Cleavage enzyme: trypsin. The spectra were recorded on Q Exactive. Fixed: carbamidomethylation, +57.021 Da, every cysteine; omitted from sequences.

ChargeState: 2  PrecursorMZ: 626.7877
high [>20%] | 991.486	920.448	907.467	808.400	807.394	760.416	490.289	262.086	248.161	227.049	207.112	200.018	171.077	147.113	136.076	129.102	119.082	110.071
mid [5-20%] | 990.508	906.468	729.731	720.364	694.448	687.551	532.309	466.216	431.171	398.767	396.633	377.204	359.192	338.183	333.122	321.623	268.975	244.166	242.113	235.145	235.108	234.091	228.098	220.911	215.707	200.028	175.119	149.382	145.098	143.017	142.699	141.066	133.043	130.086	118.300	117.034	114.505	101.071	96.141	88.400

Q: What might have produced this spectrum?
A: TCACGNVIETK (confidence 0.99)

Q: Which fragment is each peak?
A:
y1-H2O: 129.10
y1-NH3: 130.09
imm C(cam): 133.04
y1: 147.11
a2: 234.09
y2: 248.16
b2: 262.09
b3: 333.12
y3-H2O: 359.19
y3: 377.20
internal CGNV: 431.17
y4: 490.29
y7: 760.42
y8: 920.45
y9: 991.49

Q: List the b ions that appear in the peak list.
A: b2 and b3.